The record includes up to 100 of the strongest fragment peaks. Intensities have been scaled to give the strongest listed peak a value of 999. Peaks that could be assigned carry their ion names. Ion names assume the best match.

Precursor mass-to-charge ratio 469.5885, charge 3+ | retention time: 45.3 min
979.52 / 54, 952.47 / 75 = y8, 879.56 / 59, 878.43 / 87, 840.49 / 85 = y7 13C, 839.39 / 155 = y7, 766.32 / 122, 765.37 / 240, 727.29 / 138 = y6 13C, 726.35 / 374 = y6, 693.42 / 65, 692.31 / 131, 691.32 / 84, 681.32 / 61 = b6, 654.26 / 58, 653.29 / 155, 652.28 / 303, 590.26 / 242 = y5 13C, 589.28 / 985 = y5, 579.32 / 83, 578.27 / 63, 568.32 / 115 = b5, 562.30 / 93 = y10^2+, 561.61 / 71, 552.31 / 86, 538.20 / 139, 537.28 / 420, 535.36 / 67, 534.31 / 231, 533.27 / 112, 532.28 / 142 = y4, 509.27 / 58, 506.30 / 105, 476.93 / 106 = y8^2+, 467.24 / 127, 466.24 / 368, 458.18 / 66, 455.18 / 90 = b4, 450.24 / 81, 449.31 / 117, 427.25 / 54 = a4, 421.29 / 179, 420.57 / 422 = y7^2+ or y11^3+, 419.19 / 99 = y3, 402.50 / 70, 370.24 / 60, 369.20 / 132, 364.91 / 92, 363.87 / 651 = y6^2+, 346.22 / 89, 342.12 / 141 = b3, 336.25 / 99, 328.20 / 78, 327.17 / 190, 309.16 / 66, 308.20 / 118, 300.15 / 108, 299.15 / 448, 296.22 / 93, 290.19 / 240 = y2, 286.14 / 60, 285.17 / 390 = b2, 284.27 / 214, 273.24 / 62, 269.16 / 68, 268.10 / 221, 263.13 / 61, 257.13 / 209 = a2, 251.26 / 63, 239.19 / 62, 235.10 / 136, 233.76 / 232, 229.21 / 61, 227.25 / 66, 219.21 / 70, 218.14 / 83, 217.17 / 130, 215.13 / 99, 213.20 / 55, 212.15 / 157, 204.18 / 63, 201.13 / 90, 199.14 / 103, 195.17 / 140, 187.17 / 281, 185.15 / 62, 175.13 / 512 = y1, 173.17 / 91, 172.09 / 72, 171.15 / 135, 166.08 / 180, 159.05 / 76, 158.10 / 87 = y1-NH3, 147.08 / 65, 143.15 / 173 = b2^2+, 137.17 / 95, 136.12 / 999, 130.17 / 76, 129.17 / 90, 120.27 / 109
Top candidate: FHGILLHGLEDR (0.99)
PTMs: none
Formula: C64H99N19O17
Monoisotopic mass: 1405.7466 Da
Explained intensity: 36%
Species: Homo sapiens
Neutral mass: 1405.744 Da
Residues the ladder does not order: F1-H2

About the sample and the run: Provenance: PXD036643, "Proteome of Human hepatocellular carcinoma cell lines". The analysed material came from Homo sapiens. Sample conditions: run type: fraction series; strain: HCCLM3; material: cultured cells; health: hepatocellular carcinoma; medium: DMEM with 10% fetal bovine serum; extract: whole-cell lysate tryptic peptides, high-pH reversed-phase fractionated; fraction: 6. Proteolysis: trypsin. Fragmentation by HCD; spectra measured on Q Exactive HF. Fragment tolerance: 0.5 m/z.